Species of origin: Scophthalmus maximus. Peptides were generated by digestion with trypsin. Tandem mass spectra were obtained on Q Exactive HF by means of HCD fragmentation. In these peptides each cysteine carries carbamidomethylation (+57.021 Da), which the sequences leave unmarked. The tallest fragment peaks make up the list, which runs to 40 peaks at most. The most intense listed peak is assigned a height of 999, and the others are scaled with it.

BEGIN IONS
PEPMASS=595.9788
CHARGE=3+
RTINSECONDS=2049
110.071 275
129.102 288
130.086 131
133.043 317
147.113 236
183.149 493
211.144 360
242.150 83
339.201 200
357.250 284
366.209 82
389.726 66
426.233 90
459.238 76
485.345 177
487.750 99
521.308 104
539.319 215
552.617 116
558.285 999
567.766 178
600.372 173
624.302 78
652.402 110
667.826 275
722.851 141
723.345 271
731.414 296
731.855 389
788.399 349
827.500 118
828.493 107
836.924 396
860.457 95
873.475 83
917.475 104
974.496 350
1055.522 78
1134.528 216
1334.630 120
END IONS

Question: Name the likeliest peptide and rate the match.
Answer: IPLQSLCGGEMDKPIK (very high, 99%)

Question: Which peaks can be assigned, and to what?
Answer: 147.113 y1 +K; 357.250 y3 +PI; 485.345 y4 +K; 600.372 y5 +D; 731.414 y6 +M; 366.209 y6(2+); 860.457 y7 +E; 917.475 y8 +G; 459.238 y8(2+); 974.496 y9 +G; 487.750 y9(2+); 1134.528 y10 +C; 567.766 y10(2+); 1334.630 y12 +SL; 667.826 y12(2+); 731.855 y13(2+) +Q; 788.399 y14(2+) +L; 836.924 y15(2+) +P; 558.285 y15(3+); 211.144 b2 +IP; 539.319 b5 +LQS; 652.402 b6 +L; 1055.522 b10; 129.102 y1-18; 130.086 y1-17; 722.851 y13-18(2+); 723.345 y13-17(2+); 521.308 b5-18; 183.149 a2; 242.150 internal LQ; 339.201 internal PLQ; 426.233 internal PLQS; 133.043 Imm-C(cam)